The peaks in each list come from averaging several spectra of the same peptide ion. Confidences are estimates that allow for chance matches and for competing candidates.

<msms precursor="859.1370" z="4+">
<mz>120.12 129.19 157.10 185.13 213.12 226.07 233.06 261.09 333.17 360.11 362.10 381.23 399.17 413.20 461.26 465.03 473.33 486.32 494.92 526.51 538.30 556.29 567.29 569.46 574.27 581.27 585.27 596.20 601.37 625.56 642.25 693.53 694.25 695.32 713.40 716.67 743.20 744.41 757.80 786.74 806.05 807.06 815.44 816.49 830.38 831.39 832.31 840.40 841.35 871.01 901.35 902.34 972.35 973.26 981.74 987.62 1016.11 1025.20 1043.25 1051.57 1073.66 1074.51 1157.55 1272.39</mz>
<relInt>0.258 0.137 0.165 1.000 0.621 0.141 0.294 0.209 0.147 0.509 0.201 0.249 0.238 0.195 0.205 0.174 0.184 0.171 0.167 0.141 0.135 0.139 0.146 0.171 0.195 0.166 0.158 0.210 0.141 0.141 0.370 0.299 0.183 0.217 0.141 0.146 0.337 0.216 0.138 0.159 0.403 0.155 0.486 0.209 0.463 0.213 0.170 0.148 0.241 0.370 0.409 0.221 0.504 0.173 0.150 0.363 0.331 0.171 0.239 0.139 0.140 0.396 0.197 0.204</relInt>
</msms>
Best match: VIFITAAN(+0.98)KDEEAGSEQGGENDGGAAASTGGDHEK
Confidence in the match: 80%
Other possibilities: VIFITAANKDEEAGSEQ(+0.98)GGENDGGAAASTGGDHEK (prob. 10%)
Positional isomers that this scan does not fully resolve.
Identified fragments under the best match:
413.20 → y3+
585.27 → y5+
642.25 → y6+
743.20 → y7+
830.38 → y8+
901.35 → y9+
972.35 → y10+
1157.55 → y13+
1272.39 → y14+
786.74 → y17++
815.44 → y18++
987.62 → y21++
1016.11 → y22++
1051.57 → y23++
213.12 → b2+
360.11 → b3+
473.33 → b4+
574.27 → b5+
1074.51 → b10+
556.29 → b5-H2O+
185.13 → a2+
120.12 → imm. F
902.34 → y9+ 13C
973.26 → y10+ 13C

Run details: This one is from Zea mays. Fragmentation: HCD. Fragment m/z values are accurate only to about 0.5.